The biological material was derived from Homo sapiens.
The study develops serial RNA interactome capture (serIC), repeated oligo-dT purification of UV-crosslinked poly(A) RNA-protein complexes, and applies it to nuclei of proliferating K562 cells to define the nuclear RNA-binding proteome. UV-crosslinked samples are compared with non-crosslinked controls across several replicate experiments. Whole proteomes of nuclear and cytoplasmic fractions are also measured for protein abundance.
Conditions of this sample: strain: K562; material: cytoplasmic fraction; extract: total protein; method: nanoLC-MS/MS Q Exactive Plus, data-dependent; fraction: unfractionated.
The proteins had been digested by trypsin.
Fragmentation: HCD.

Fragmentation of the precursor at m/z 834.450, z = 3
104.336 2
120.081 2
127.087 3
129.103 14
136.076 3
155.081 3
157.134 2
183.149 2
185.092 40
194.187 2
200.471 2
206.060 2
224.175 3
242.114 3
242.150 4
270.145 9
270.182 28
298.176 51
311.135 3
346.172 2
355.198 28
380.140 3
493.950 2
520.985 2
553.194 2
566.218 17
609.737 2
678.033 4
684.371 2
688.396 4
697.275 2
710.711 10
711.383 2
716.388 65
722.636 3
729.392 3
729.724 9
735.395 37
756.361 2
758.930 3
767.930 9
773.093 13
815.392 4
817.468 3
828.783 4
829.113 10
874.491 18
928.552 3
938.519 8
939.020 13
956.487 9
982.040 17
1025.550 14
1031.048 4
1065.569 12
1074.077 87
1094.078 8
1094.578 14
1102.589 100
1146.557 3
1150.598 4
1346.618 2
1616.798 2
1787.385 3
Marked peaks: 688.396 y6, 767.930 y13^2, 817.468 y14^2, 874.491 y15^2, 938.519 y16^2, 982.040 y17^2, 1025.550 y18^2, 1074.077 y19^2, 1102.589 y20^2, 735.395 y20^3, 773.093 y21^3, 185.092 b2, 298.176 b3, 355.198 b4, 129.103 y1-H2O, 758.930 y13-H2O^2, 1065.569 y19-NH3^2, 1094.078 y20-NH3^2, 270.182 a3, 828.783 precursor-NH3^3, 127.087 int. GP-CO, 155.081 int. GP, 242.114 int. GPS, 242.150 int. ALG, 136.076 imm(Y), 829.113 precursor-NH3^3 isotope, 939.020 y16^2 isotope, 1094.578 y20-NH3^2 isotope
Sequences that fit:
1. (ac)-AALGPSSQNVTEYVVRVPKNTTK - 90%
Modifications: acetylation on the N-terminus; Molecular formula: C109H181N31O36; Share of listed intensity explained: 74%; Bond coverage: 10 of 22; Organism: Homo sapiens; Neutral mass: 2500.328 Da; Order taken from the database: A1-A2, T11-V17, P18-K23